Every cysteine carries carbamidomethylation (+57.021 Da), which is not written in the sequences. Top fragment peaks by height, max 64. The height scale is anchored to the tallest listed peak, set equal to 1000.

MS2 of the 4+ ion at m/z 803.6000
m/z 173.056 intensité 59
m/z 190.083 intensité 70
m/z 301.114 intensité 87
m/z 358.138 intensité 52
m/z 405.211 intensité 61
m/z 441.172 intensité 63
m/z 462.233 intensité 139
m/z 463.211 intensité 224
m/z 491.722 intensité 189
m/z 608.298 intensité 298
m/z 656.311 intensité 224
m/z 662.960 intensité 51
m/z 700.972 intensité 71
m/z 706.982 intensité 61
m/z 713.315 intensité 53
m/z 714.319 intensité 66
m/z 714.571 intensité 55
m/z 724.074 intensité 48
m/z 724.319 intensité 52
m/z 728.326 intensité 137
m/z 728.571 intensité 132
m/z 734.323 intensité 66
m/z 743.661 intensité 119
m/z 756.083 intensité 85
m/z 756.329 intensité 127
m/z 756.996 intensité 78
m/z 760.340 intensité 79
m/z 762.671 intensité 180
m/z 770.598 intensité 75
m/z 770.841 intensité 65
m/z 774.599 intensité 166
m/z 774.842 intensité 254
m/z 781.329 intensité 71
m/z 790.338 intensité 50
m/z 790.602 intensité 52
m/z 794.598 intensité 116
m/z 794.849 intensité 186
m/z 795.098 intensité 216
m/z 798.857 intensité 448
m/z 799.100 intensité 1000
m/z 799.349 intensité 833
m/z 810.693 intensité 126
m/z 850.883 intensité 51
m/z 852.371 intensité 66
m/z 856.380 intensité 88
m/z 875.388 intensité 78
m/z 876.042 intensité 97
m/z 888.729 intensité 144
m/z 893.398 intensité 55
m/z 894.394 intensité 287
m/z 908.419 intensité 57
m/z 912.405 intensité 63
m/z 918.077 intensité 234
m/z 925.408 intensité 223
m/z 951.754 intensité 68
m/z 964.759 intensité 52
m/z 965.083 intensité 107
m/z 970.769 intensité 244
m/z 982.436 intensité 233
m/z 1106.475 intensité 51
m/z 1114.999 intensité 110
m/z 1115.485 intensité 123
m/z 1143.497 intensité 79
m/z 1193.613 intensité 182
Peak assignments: y5 (405.211), y6 +G (462.233), y8 +GH (656.311), y11 +PGD (925.408), y11^2+ (463.211), y12 +G (982.436), y12^2+ (491.722), y18^2+ (713.315), y30^3+ (810.693), y31^3+ +H (856.380), y32^3+ +G (875.388), y33^3+ +G (894.394), y34^3+ +A (918.077), y35^3+ +T (951.754), y36^3+ +G (970.769), y36^4+ (728.326), y37^4+ +Q (760.340), y38^4+ +G (774.599), b2 +DG (173.056), b3 +Q (301.114), b4 +G (358.138), b9 (781.329), b21^2+ (893.398), b24^3+ +GSG (662.960), b26^3+ +GG (700.972), b27^2+ +Q (1114.999), b27^3+ (743.661), b28^2+ +G (1143.497), b28^3+ (762.671), b31^3+ +PGD (852.371), b35^3+ (965.083), b5-18 (441.172), b27-17^2+ (1106.475), precursor-18^4+ (798.857), precursor-17^4+ (799.100), y36^4+ isotope (728.571), precursor-17^4+ isotope (799.349)
Possible identities: {"DGQGTAGGHGSGGGQRPGGGHGSGGGQGPGDGHGSGGGK as its M+1 isotope": 0.90}
Modifications: none
Elemental formula: C123H188N52O51
Calculated mass: 3209.3716 Da
Bonds covered: 18 of 38
Protein: Insulin receptor substrate 4 (IRS4, O14654)
Position in protein: 548-586
Protein's organism: Homo sapiens
Observed mass: 3210.371 Da (M+1 peak)
Residues the ladder does not order: G10-H21, G22-G24, P29-D31, G32-H33, G36-K39

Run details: Sample species: Homo sapiens. Conditions of this sample: strain: HEK293T; material: virus-like particles; genotype: GAG-unrelated bait (control). Digestion protease: trypsin. The technique used to fragment the peptides was HCD.